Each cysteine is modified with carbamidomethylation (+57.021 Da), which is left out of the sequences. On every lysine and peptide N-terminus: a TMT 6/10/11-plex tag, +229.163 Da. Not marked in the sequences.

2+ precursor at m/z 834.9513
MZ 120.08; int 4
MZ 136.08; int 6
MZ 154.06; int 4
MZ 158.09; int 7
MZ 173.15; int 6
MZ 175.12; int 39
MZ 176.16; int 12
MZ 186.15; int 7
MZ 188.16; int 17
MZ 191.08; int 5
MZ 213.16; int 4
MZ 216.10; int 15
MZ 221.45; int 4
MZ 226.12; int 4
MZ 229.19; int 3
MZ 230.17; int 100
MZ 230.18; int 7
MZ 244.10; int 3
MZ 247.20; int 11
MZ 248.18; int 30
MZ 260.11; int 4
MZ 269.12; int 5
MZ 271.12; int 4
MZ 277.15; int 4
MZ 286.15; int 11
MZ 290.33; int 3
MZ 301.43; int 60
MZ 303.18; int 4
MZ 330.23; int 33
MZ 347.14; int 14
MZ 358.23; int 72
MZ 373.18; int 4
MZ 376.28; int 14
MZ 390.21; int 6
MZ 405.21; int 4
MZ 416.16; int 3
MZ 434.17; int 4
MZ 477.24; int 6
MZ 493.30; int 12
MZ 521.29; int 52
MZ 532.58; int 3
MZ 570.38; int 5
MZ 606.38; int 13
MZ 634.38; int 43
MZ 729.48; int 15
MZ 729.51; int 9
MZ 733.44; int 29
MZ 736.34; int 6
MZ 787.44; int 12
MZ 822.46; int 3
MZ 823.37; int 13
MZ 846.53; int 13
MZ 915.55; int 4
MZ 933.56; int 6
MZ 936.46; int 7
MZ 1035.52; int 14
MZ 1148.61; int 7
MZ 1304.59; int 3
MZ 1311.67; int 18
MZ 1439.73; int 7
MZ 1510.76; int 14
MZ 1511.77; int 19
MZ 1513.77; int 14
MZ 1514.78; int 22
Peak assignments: immonium Y (136.08) | y1-NH3 (158.09) | y1 (175.12) | int LV (213.16) | int QS (216.10) | cleaved tag (230.17) | int MQ (260.11) | int YL (277.15) | y2-NH3 (286.15) | y2 (303.18) | a1 (330.23) | int SMQ (347.14) | b1 (358.23) | y3-NH3 (373.18) | y3 (390.21) | int SMQS (434.17) | y4 (477.24) | a2 (493.30) | b2 (521.29) | a3 (606.38) | b3 (634.38) | b4 (733.44) | y6 (736.34) | y7 (823.37) | b5 (846.53) | b6-H2O (915.55) | b6 (933.56) | y8 (936.46) | y9 (1035.52) | y10 (1148.61) | y11 (1311.67)
Sequence: QYLVLSMQSSQR [very high]
Error: +0.8 ppm; Intensity explained: 63%; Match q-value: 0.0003; Protein match: Prepronociceptin (Pnoc, Q64387); Location: 166-177; Species: Mus musculus

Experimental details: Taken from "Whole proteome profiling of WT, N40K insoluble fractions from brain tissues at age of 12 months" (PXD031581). Taxon: Mus musculus. The sample: run type: fraction series; material: hippocampus; time: 12 months of age; extract: RIPA-insoluble fraction (8 M urea, 2% SDS); tmt mix: wild type and N40K transgenic; fraction: 29. The proteins had been digested by trypsin. Data were collected with HCD fragmentation on Q Exactive HF.